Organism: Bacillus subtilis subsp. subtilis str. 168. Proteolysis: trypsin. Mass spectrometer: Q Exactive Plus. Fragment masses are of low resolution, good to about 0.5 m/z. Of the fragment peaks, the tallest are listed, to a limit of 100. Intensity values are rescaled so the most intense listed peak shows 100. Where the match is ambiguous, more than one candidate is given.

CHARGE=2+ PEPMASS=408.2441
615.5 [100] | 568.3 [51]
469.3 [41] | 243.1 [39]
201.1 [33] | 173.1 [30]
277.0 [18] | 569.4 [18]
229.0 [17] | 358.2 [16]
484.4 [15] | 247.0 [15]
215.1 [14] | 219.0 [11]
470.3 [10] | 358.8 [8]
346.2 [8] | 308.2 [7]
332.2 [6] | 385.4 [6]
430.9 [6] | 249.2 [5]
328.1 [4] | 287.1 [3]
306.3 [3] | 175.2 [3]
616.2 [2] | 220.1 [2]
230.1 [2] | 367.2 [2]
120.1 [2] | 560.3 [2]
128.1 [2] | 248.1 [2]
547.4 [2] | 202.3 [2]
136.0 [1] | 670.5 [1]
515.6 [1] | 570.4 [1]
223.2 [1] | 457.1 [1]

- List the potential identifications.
  SIMVPLR
ID confidence: high

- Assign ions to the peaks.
  173.1 = a(2), 175.2 = y(1), 201.1 = b(2), 243.1 = y(4)++, 308.2 = y(5)++, 332.2 = b(3), 385.4 = y(3), 484.4 = y(4), 615.5 = y(5)

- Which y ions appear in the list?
  y1, y3, y4 and y5.

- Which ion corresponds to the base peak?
  m/z 615.5 is y(5): the last 5 residues (MVPLR), charge 1+.

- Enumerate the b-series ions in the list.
  b2 and b3.